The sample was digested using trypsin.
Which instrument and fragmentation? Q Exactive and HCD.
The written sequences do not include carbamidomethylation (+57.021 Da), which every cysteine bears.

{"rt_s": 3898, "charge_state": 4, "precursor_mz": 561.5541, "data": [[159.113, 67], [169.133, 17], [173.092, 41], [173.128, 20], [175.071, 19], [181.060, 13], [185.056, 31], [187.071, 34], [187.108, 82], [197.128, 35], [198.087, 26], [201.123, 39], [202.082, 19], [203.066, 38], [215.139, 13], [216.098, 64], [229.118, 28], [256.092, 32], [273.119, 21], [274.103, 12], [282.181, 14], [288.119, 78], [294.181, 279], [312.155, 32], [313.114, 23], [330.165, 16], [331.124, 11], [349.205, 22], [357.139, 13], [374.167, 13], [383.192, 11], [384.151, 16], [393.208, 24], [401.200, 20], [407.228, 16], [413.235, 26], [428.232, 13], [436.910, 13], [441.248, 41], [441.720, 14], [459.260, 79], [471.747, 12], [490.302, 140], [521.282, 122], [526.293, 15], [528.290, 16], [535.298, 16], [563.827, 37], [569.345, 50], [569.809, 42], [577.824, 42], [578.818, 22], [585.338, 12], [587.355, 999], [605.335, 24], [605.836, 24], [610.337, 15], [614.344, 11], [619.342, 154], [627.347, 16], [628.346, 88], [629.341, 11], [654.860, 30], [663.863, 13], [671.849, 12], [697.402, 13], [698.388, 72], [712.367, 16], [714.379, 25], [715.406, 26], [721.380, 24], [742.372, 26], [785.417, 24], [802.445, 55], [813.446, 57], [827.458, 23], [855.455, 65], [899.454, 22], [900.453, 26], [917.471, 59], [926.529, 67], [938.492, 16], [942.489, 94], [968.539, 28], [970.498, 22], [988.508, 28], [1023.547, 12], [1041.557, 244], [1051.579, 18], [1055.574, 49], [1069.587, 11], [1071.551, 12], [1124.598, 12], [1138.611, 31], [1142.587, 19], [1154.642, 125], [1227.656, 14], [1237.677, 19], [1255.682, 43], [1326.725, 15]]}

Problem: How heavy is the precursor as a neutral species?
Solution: Take the m/z, subtract 1.00728, multiply what remains by 4, and you get 2242.187 Da.

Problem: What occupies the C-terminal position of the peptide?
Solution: That is lysine (K).

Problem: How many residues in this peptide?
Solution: It has 20 residues.

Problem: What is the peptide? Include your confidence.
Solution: VSLERLDLDLTADSQPPVFK
Probability: 99%
Close rivals: nothing close

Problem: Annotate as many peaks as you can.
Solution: 159.113 = a2, 173.092 = TA internal, 173.128 = SL-CO internal, 175.071 = DS-CO internal, 185.056 = DS-H2O internal, 187.071 = AD internal, 187.108 = b2, 197.128 = y3 2+, 198.087 = SQ-H2O internal, 201.123 = SL internal, 203.066 = DS internal, 215.139 = LT internal, 216.098 = SQ internal, 229.118 = LD internal, 256.092 = ADS-H2O internal, 274.103 = ADS internal, 282.181 = b3-H2O, 288.119 = TAD internal, 294.181 = y2, 312.155 = SLE-H2O internal, 313.114 = DSQ-H2O internal, 330.165 = SLE internal, 331.124 = DSQ internal, 401.200 = DLTA internal, 407.228 = b7 2+, 441.248 = PPVF internal, 490.302 = y4, 521.282 = b9 2+, 577.824 = b10 2+, 585.338 = b5, 587.355 = y5, 619.342 = b11-H2O 2+, 628.346 = b11 2+, 654.860 = b12-H2O 2+, 663.863 = b12 2+, 698.388 = y6-NH3, 712.367 = b13-H2O 2+, 715.406 = y6, 721.380 = b13 2+, 785.417 = y7-NH3, 802.445 = y7, 813.446 = b7, 899.454 = y8-H2O, 900.453 = y8-NH3, 917.471 = y8, 926.529 = b8, 970.498 = y9-H2O, 988.508 = y9, 1023.547 = b9-H2O, 1041.557 = b9, 1071.551 = y10-H2O, 1154.642 = b10, 1237.677 = b11-H2O, 1255.682 = b11, 1326.725 = b12